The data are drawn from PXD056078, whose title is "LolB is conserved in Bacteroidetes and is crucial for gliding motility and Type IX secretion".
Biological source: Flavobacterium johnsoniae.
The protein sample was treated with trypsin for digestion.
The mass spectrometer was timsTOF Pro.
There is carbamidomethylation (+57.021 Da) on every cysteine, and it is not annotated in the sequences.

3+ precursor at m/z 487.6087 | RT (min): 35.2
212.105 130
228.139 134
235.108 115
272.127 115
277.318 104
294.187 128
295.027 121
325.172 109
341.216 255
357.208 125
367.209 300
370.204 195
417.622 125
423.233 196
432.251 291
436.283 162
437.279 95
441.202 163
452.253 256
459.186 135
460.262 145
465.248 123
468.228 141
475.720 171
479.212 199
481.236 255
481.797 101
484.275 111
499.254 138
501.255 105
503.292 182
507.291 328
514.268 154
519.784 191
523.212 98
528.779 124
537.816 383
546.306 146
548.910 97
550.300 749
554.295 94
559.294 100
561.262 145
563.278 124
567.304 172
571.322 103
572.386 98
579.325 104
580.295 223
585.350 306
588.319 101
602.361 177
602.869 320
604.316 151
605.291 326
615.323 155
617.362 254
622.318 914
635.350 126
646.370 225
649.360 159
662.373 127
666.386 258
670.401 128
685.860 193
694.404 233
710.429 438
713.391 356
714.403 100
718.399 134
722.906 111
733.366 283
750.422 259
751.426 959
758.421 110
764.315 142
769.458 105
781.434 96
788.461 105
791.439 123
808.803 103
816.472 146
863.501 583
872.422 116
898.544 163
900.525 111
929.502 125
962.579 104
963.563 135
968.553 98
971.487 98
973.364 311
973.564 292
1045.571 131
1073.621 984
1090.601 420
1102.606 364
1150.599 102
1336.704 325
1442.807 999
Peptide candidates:
1) QEIQVLKDVNFK	99%
Formula: C66H109N17O20
Calculated monoisotopic mass: 1459.8035 Da
Error: +0.5 ppm
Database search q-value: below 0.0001
Protein: ABC transporter, permease/ATP-binding protein (SAMN05444388_11538, A0A1M6TKT4)
Protein positions: 365-376
Species: Flavobacterium johnsoniae
Neutral mass: 1459.804 Da
Residues whose order the peaks leave open: Q1-E2, I3-Q4, V9-N10, F11-K12
Labelled peaks: y2 = 294.187, y7²⁺ = 432.251, b4-H2O = 481.236, b4 = 499.254, y4 = 507.291, y10²⁺ = 602.361, y5-H2O = 604.316, y5-NH3 = 605.291, y5 = 622.318, y6 = 750.422, y7 = 863.501, y8 = 962.579, b10-NH3 = 1150.599